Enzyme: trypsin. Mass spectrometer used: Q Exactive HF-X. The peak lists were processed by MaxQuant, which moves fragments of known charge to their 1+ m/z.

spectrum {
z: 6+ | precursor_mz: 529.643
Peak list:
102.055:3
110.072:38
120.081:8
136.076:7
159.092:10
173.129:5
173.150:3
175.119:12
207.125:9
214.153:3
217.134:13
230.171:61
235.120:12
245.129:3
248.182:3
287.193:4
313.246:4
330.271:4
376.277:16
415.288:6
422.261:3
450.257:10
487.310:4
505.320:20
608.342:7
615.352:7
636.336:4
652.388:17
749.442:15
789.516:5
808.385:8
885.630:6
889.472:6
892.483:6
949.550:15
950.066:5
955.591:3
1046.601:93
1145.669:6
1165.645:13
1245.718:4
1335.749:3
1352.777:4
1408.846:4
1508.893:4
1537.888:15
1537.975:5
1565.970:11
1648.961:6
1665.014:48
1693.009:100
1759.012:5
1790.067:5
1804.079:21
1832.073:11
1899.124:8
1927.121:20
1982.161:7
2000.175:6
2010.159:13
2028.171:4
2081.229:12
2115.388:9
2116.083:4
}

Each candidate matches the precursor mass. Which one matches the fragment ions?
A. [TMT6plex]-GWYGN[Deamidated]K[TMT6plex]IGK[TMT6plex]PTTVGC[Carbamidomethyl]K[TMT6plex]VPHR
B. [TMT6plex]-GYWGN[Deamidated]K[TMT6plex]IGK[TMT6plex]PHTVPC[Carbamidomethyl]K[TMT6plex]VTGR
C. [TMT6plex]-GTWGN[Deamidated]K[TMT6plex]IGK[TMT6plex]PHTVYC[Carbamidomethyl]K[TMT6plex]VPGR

B.

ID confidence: 98%
Ions assigned: [(1693.009, "b9"), (1046.601, "y7"), (230.171, "whole tag"), (1665.014, "a9"), (110.072, "immonium H"), (1927.121, "b11"), (949.550, "y6"), (2010.159, "b12-H2O"), (1165.645, "b6"), (175.119, "y1"), (235.120, "internal-PH"), (159.092, "immonium W"), (450.257, "b2"), (207.125, "internal-PH-CO"), (808.385, "b5"), (1899.124, "a11"), (608.342, "a3"), (615.352, "y9-NH3²⁺"), (136.076, "immonium Y"), (885.630, "internal-K[TMT6plex]IGK[TMT6plex]"), (415.288, "internal-GK[TMT6plex]"), (2000.175, "a12"), (1145.669, "y8"), (1790.067, "b10"), (789.516, "y5"), (287.193, "b1"), (636.336, "b3"), (2028.171, "b12"), (422.261, "a2"), (1335.749, "b8")]